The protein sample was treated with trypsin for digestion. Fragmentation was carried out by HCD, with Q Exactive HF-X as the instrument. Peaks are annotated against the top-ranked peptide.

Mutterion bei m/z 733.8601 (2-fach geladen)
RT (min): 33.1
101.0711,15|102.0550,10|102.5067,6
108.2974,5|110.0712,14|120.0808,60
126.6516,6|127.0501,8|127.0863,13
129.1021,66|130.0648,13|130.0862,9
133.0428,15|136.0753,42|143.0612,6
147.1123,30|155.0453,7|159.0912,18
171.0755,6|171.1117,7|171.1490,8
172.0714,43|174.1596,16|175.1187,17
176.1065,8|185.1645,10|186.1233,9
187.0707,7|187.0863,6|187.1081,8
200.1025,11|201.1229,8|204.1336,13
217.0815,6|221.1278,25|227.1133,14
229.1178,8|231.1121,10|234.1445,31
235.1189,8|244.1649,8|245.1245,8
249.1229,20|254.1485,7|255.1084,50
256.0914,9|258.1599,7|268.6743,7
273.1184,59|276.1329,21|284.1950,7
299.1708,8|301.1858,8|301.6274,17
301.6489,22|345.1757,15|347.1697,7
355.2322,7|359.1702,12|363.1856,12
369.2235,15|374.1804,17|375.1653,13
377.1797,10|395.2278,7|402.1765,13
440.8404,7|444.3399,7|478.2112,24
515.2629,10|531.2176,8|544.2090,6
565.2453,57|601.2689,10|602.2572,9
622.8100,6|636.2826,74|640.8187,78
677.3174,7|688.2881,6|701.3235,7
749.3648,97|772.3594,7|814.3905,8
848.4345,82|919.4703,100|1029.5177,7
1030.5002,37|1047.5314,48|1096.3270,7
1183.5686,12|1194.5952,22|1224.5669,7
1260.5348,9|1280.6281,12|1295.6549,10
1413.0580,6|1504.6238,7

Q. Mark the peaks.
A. 101.07 (immonium Q); 102.06 (immonium E); 120.08 (immonium F); 129.10 (y1-H2O); 130.09 (y1-NH3); 147.11 (y1); 155.05 (b2-NH3); 171.11 (internal AV); 172.07 (b2); 200.10 (internal QA); 217.08 (internal ES); 221.13 (internal TF-CO); 231.11 (internal TF-H2O); 234.14 (y2); 245.12 (a3); 249.12 (internal TF); 255.11 (b3-H2O); 256.09 (b3-NH3); 273.12 (b3); 276.13 (internal FQ); 284.20 (internal AVL); 299.17 (internal QAV); 345.18 (y3-H2O); 347.17 (internal FQA); 355.23 (internal AVLA); 359.17 (internal TFQ-H2O); 363.19 (y3); 377.18 (internal TFQ); 402.18 (b4-H2O); 478.21 (y4); 515.26 (y10-H2O++); 531.22 (b5-NH3); 565.25 (y5); 601.27 (b6-H2O); 602.26 (b6-NH3); 636.28 (y6); 701.32 (b7-NH3); 749.36 (y7); 848.43 (y8); 919.47 (y9); 1029.52 (y10-H2O); 1030.50 (y10-NH3); 1047.53 (y10); 1194.60 (y11); 1295.65 (y12)

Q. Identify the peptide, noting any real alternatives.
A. GNTFQAVLASDESK
Match confidence: very high, 99%
Other candidates: none in contention

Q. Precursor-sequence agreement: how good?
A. Expected m/z 733.8597; deviation +0.5 ppm.

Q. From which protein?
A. Nidogen-1 (XELAEV_18026913mg, A0A974CUL4), residues 174 to 187 (other genes whose proteins hold it: 1).